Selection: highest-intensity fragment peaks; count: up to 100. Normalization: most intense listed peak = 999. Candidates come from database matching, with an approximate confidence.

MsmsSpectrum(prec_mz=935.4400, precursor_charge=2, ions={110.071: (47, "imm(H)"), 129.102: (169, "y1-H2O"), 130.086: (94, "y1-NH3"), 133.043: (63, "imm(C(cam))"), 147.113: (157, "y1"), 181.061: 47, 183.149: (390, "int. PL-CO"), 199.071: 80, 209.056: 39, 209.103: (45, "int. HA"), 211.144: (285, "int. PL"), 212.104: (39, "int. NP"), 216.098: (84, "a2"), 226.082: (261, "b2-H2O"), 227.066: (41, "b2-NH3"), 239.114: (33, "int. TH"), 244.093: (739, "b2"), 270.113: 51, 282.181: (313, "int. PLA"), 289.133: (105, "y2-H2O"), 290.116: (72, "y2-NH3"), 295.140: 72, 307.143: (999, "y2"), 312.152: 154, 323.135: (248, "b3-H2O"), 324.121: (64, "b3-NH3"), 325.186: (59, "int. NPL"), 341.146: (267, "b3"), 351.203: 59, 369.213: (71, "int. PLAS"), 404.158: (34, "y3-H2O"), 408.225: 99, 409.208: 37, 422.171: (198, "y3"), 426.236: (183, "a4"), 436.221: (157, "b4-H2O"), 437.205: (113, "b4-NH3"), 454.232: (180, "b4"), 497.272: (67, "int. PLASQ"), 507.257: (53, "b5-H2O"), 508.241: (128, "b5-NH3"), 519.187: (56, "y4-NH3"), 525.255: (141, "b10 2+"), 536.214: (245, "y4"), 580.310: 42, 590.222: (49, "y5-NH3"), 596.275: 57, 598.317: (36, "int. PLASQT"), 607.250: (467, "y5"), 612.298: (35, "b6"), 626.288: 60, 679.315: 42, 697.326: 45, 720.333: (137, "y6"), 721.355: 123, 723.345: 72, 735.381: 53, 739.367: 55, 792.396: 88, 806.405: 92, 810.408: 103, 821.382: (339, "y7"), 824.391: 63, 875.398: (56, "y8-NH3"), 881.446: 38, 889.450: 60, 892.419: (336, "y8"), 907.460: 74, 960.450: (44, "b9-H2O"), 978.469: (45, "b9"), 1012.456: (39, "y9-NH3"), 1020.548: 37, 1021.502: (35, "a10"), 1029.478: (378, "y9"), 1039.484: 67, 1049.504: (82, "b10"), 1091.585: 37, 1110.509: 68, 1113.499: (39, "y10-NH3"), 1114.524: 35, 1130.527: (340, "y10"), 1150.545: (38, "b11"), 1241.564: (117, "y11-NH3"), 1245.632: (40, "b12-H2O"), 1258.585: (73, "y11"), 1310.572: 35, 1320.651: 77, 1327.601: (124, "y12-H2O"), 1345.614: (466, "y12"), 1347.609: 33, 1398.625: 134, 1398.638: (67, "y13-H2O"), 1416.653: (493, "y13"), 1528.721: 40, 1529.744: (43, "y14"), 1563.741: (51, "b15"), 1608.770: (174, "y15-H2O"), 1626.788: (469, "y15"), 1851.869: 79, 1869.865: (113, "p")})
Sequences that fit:
  ENPLASQTHATIANDC[Carbamidomethyl]K (0.99)
PTMs: carbamidomethylation on C16
Chemical formula: C76H124N24O29S
Theoretical neutral mass: 1868.8687 Da
Mass error: -1.7 ppm
Matched intensity: 82%
Cleavages seen: 15 of 16
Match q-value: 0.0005
Neutral mass: 1868.865 Da
Residues whose order the peaks leave open: E1-N2

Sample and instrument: Species listed for the study: Spodoptera frugiperda and Trichoplusia ni. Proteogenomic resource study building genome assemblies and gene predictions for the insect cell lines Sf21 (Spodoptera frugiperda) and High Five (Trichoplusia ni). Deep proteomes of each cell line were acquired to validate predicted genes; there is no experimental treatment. The sample: strain: Sf21; material: cells; extract: tryptic peptides, high pH reversed-phase prefractionated; method: MaxQuant Andromeda peak list, HCD FTMS. Enzyme used for proteolysis: trypsin. Note that fragments of known charge are reported as if singly charged.